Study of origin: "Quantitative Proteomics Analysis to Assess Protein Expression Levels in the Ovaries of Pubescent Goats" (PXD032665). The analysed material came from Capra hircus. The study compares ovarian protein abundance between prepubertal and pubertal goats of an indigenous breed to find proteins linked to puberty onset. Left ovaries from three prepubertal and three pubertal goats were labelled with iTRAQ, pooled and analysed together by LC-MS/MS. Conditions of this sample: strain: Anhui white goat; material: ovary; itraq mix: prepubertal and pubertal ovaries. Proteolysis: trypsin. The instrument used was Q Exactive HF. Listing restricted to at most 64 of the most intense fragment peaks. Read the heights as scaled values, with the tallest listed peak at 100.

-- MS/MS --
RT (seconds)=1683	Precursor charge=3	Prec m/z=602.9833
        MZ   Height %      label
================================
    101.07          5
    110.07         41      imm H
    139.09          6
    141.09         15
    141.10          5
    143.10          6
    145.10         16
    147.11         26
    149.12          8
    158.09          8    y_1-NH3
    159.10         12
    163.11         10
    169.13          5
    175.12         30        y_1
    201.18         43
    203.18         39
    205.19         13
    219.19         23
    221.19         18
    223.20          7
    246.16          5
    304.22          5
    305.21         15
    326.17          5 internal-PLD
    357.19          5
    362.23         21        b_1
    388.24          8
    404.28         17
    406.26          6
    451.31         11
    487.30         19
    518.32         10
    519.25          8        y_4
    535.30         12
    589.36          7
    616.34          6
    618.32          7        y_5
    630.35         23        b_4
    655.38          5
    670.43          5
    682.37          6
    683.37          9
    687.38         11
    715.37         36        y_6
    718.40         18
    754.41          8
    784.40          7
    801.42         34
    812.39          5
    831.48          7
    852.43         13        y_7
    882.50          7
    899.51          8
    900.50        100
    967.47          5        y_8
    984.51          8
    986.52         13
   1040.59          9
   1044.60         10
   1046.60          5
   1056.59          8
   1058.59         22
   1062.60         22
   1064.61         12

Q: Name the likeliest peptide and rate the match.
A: (itraq8)-GPGNPLDHPVTNER
Assignment confidence: very strong, 99%
Probably co-isolated: (itraq8)-VNAELQAR, 2+, precursor 602.85. Ions: y_2 246.16; y_4 487.30; b_3 589.36; y_5 616.34; y_6 687.38; b_4 718.40; y_7 801.42; b_5 831.48